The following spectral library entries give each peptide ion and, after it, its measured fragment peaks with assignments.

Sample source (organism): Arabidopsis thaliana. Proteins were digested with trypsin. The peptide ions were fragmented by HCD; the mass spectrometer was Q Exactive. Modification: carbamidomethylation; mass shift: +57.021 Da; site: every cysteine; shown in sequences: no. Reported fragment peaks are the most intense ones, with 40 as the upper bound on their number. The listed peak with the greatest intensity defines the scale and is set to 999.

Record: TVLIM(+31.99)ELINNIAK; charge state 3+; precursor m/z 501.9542
120.081	131
129.103	86 y(1)-H2O
136.042	98
147.113	143 y(1)
159.092	90
173.128	886 a(2)
199.180	365 LI-CO internal
201.123	640 b(2)
218.149	235 y(2)
227.175	122 LI internal
228.134	161 IN internal
229.093	226 NN internal
277.122	114 IM(+31.99) internal
293.080	311 M(+31.99)E internal
295.663	116
299.061	132
300.400	84
314.209	360 b(3)
321.206	431
331.233	132 y(3)
342.176	421 INN internal
390.203	275 LIM(+31.99) internal
406.164	227 IM(+31.99)E internal
427.290	102 b(4)
445.274	175 y(4)
447.216	110
455.256	93 LINN internal
491.251	76
519.247	216 LIM(+31.99)E internal
542.292	187 y(5)-NH3
559.319	999 y(5)
588.266	110
590.315	127 b(5)
606.275	105
672.403	966 y(6)
701.351	199 b(6)-H2O
719.361	216 b(6)
785.482	193 y(7)
914.527	80 y(8)
1077.543	195
How sure: 90%

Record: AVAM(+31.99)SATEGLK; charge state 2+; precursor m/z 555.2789
127.087	62
129.102	82 y(1)-H2O
130.086	41 y(1)-NH3
136.075	119
143.118	999 a(2)
147.113	79 y(1)
171.112	461 b(2)
175.119	86
193.097	95
197.128	24
207.079	103 AM(+31.99)-CO internal
210.025	26
235.074	235 AM(+31.99) internal
242.149	98 b(3)
251.101	56
255.145	50
272.171	339
290.145	24
304.096	36 AM(+31.99)S-H2O internal
317.217	124 y(3)
322.106	41 AM(+31.99)S internal
334.142	24 VAM(+31.99) internal
386.214	60
446.258	51 y(4)
470.228	29 y(9)^2
524.751	24
533.227	34
536.968	155
538.262	51
547.309	101 y(5)
618.344	101 y(6)
662.254	24
685.354	24
687.359	25
705.377	452 y(7)
714.324	34
723.327	41
868.407	275 y(8)
921.427	41 y(9)-H2O
939.442	997 y(9)
How sure: 90%